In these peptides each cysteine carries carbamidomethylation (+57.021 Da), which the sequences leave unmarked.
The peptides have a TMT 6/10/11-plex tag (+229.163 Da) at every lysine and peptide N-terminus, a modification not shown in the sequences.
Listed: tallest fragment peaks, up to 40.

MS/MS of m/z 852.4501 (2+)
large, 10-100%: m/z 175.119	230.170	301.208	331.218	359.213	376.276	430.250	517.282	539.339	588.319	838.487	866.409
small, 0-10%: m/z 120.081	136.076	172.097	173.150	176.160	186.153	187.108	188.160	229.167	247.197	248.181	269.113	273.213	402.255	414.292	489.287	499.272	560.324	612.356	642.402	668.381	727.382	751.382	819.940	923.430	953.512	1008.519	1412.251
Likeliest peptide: EASAYDGLEYK [0.99]
PTMs: only the fixed ones; Chemical formula: C71[13C]8H120N14[15N]2O25; Calculated mass: 1702.8820 Da; Precursor mass error: +2.2 ppm; Intensity explained: 69%; Bond coverage: 10 of 10; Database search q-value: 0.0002; Residues whose order the peaks leave open: none
Explained peaks: y1+ at 376.276 | y2+ at 539.339 | y3+ at 668.381 | y5+ at 838.487 | y6+ at 953.512 | b1+ at 359.213 | b2+ at 430.250 | b3+ at 517.282 | b4+ at 588.319 | b5+ at 751.382 | b6+ at 866.409 | b7+ at 923.430 | b3-H2O+ at 499.272 | a1+ at 331.218 | a2+ at 402.255 | a3+ at 489.287 | a4+ at 560.324 | imm. Y at 136.076 | cleaved tag at 230.170

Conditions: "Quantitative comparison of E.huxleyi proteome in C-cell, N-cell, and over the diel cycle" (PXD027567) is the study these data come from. Species sampled: Emiliania huxleyi. For digestion, trypsin was used. Spectra from Q Exactive HF, fragmentation method HCD.